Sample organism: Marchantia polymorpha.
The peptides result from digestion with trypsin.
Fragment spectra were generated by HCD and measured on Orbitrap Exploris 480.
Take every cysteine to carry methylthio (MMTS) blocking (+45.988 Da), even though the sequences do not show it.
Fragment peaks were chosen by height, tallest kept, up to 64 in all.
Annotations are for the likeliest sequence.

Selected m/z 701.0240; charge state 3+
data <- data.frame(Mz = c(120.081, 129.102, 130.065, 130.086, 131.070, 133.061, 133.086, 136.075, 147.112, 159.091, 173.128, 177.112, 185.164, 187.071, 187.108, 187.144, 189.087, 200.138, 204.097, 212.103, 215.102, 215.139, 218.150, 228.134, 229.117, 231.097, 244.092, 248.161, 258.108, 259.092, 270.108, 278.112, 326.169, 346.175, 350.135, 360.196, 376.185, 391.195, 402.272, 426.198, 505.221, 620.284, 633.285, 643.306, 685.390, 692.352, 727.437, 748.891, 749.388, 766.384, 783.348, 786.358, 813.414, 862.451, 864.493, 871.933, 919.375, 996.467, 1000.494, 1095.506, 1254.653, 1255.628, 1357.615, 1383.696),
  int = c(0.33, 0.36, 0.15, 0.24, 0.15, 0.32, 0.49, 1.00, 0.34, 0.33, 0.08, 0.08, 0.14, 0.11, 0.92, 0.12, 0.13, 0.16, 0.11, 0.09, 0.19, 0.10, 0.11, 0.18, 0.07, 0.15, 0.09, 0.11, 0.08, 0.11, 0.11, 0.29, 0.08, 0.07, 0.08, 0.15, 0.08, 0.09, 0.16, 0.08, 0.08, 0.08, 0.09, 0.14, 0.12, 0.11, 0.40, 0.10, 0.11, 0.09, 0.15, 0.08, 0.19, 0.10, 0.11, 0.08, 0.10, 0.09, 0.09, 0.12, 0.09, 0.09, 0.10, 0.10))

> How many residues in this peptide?
Its length is 18 residues.

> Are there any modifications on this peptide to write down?
No modification to report.

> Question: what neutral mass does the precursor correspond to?
From (m/z − 1.00728) × 3 we get 2100.050 Da.

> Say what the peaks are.
immonium Y 136.075; a2 187.108; y7 727.437; y1-H2O 129.102; y1 147.112; immonium F 120.081; int YN 278.112; y1-NH3 130.086; b2 215.102; int NL 228.134; y4 402.272; y2-H2O 200.138; y2 218.150; y13^2 isotope 749.388; y8 864.493; y12^2 692.352; y15^2 862.451; y13^2 748.891; y12 1383.696; b11-NH3 1357.615; int EN 244.092; y11 1254.653; int YNL 391.195; int PLD 326.169; int LD 229.117

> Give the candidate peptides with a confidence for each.
1) DVYNLLENEFHPLDLAAK, 0.99

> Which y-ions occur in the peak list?
y1, y2, y4, y7, y8, y11, y12, y13 and y15.

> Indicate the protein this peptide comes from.
Eukaryotic translation initiation factor 3 subunit A (Mp_4g02610, A0AAF6B5K3), residues 394 to 411; it is shared, with other genes numbering 1.

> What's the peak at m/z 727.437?
m/z 727.437 is labelled y7, which refers to the last 7 residues (PLDLAAK), charge 1+.

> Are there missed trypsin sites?
None were missed.